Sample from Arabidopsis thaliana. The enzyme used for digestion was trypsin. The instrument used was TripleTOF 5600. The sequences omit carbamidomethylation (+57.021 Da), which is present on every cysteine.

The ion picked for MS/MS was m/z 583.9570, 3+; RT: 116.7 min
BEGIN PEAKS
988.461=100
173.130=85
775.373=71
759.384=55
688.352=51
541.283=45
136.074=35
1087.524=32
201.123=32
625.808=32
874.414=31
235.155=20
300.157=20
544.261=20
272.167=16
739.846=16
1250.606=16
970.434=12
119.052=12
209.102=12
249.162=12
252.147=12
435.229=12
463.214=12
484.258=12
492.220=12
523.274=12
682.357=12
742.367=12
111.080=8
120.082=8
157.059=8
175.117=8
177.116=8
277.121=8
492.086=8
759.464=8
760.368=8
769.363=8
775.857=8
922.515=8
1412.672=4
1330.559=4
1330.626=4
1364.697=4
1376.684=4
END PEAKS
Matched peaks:
988.461 → y9
173.130 → a2
775.373 → y14++
759.384 → y7
688.352 → y6
541.283 → y5
136.074 → immonium Y
1087.524 → y10
201.123 → b2
625.808 → y11++
874.414 → y8
300.157 → internal LAD
544.261 → y10++
739.846 → y13++
1250.606 → y11
970.434 → y9-H2O
209.102 → internal AH
463.214 → internal ADLY
484.258 → y4
523.274 → y5-H2O
742.367 → y7-NH3
120.082 → immonium F
175.117 → y1
Rank 1: SLADLYVNDAFGTAHR (99%)
Matched intensity: 78%
Cleavages seen: 11 of 15
Precursor neutral mass: 1748.849 Da
Termini: one end was not made by the enzyme
Order not fixed by the main ion series: S1-L2, D4-L5, T13-H15